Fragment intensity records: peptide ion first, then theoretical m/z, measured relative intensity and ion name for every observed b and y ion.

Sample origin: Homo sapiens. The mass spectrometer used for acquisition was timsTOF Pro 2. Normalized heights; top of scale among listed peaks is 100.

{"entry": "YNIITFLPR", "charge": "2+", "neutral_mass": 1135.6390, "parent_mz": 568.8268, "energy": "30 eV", "data": [[633.372,100,"y5"],[746.456,84,"y6"],[391.198,47,"b3"],[278.114,29,"b2"],[859.540,27,"y7"],[532.324,21,"y4"],[385.256,18,"y3"],[752.398,14,"b6"],[272.172,13,"y2"],[973.583,12,"y8"]]}

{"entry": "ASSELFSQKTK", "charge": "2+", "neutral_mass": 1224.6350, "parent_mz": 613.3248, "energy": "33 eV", "data": [[738.414,100,"y6"],[851.499,72,"y7"],[591.346,61,"y5"],[504.314,43,"y4"],[375.151,42,"b4"],[488.235,37,"b5"],[722.336,33,"b7"],[978.489,32,"b9"],[376.255,28,"y3"],[980.541,15,"y8"],[1154.605,13,"y10"],[1067.573,6,"y9"]]}

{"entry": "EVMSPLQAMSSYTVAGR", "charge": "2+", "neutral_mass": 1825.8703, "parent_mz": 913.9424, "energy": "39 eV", "data": [[971.461,100,"y9"],[503.294,67,"y5"],[447.191,63,"b4"],[232.140,56,"y2"],[544.244,55,"b5"],[840.421,52,"y8"],[402.246,51,"y4"],[303.178,50,"y3"],[987.464,49,"b9"],[856.423,45,"b8"],[1467.726,44,"y14"],[1042.499,42,"y10"],[1170.557,37,"y11"],[1598.766,37,"y15"],[229.118,36,"b2"],[753.389,35,"y7"],[666.357,33,"y6"],[785.386,33,"b7"],[657.328,33,"b6"],[1161.528,32,"b11"],[360.159,31,"b3"],[1324.591,30,"b12"],[1524.707,27,"b14"],[1380.694,20,"y13"],[1595.744,19,"b15"],[1074.496,7,"b10"]]}

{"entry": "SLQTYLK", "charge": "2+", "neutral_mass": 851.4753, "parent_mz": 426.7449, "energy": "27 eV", "data": [[524.308,100,"y4"],[652.366,73,"y5"],[260.197,19,"y2"],[430.230,18,"b4"],[765.451,18,"y6"],[201.123,18,"b2"],[423.260,15,"y3"],[593.293,12,"b5"],[706.377,7,"b6"]]}

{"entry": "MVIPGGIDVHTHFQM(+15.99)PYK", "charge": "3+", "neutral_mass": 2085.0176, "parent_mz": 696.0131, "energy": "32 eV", "data": [[871.920,100,"y15^2+"],[928.462,19,"y16^2+"],[231.116,18,"b2"],[840.405,16,"b15^2+"],[823.393,15,"y14^2+"],[534.253,11,"y8^2+"],[794.883,11,"y13^2+"],[602.782,10,"y9^2+"],[344.200,9,"b3"],[407.229,8,"y3"],[766.372,8,"y12^2+"],[441.253,8,"b4"],[977.996,8,"y17^2+"],[829.391,7,"y6"],[554.264,6,"y4"],[555.296,6,"b6"],[1067.498,6,"y8"],[966.450,5,"y7"],[682.323,4,"y5"],[1303.625,4,"y10"],[652.316,3,"y10^2+"],[709.830,3,"y11^2+"],[510.271,3,"b10^2+"],[1204.557,1,"y9"]]}